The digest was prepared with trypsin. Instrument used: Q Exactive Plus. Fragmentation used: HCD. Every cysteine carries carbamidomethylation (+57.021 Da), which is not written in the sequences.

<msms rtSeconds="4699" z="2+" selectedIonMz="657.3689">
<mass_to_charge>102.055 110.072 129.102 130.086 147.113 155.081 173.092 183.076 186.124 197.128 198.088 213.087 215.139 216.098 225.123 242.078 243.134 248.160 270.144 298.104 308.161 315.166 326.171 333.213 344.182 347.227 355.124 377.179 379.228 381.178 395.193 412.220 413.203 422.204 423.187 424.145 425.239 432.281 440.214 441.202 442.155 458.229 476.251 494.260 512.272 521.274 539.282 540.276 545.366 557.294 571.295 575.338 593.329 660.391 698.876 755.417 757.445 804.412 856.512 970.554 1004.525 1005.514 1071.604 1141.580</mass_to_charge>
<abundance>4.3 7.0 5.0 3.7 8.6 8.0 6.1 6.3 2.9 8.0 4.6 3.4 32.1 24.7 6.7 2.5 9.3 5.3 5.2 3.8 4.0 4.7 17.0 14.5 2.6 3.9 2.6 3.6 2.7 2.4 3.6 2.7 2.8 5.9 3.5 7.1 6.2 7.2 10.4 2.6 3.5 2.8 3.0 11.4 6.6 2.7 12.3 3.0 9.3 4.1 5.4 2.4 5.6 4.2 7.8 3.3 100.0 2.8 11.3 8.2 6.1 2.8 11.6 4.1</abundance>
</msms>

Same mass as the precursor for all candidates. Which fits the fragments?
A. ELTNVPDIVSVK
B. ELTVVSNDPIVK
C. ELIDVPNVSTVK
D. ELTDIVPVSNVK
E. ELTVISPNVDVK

A, i.e. ELTNVPDIVSVK.

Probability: 99%
Peak labels: y7 = 757.445; a2 = 215.139; int. TN = 216.098; b3-H2O = 326.171; y3 = 333.213; b5-H2O = 539.282; y10 = 1071.604; y8 = 856.512; b4-H2O = 440.214; b2 = 243.134; y5 = 545.366; y1 = 147.113; y9 = 970.554; int. VP = 197.128; y4 = 432.281; b2-H2O = 225.123; int. PDIVS = 512.272; int. VPDI = 425.239; y1-H2O = 129.102; int. TNV = 315.166; int. TN-H2O = 198.088; a1 = 102.055; y6 = 660.391; b5 = 557.294; y1-NH3 = 130.086; int. PD = 213.087; b4 = 458.229; y7++ = 379.228; int. TNVP = 412.220; b4-NH3 = 441.202; b3 = 344.182